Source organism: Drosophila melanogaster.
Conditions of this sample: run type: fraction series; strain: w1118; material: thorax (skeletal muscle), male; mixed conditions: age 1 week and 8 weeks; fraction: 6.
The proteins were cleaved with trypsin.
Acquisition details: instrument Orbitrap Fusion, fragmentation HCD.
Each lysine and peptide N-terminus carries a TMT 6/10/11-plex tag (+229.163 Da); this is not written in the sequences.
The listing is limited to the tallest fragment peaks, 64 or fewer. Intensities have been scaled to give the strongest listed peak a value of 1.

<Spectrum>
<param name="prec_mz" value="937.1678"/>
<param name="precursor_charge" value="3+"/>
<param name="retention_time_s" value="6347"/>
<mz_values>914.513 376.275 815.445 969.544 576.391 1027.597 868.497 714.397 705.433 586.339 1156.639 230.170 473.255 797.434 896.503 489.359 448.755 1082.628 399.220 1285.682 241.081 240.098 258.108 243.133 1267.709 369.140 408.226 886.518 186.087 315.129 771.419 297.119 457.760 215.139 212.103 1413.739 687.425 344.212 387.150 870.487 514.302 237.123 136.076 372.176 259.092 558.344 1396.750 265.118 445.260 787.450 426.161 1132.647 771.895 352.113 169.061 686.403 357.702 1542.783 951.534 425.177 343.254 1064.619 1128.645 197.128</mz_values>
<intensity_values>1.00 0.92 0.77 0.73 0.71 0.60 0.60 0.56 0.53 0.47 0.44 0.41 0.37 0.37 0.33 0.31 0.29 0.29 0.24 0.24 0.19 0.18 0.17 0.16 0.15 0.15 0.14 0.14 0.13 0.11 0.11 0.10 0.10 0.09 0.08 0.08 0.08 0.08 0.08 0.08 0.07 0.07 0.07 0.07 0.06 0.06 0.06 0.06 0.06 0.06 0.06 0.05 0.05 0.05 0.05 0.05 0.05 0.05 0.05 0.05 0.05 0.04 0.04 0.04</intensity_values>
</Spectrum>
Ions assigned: imm Y (136.076), GQ internal (186.087), LT-H2O internal (197.128), LT internal (215.139), whole tag (230.170), TY-CO internal (237.123), EQ-H2O internal (240.098), EE-H2O internal (241.081), EI internal (243.133), EQ internal (258.108), EE internal (259.092), TY internal (265.118), QEG-H2O internal (297.119), QEG internal (315.129), b1 (344.212), EEQ-H2O internal (369.140), LEE internal (372.176), y1 (376.275), EEQ internal (387.150), a2 (445.260), b2 (473.255), y2 (489.359), a3 (558.344), y3 (576.391), b3 (586.339), a4 (686.403), y4-H2O (687.425), y4 (705.433), b4 (714.397), a5 (787.450), b5-H2O (797.434), b5 (815.445), y5 (868.497), a6 (886.518), b6-H2O (896.503), b6 (914.513), y6-H2O (951.534), y6 (969.544), b7 (1027.597), y7-H2O (1064.619), y7 (1082.628), a8 (1128.645), b8 (1156.639), y9 (1267.709), b9 (1285.682), y10 (1396.750), b10 (1413.739), b11 (1542.783)
Shortlist: {"NEIQTVLEEQEGQLTYESIK": "99%"}
Theoretical neutral mass: 2808.4799 Da
Error: +0.6 ppm
Backbone bonds with an ion: 18 of 19
Protein match: Cytochrome P450 6a2 (Cyp6a2, P33270)
Neutral mass: 2808.482 Da
Order not fixed by the main ion series: G12-Q13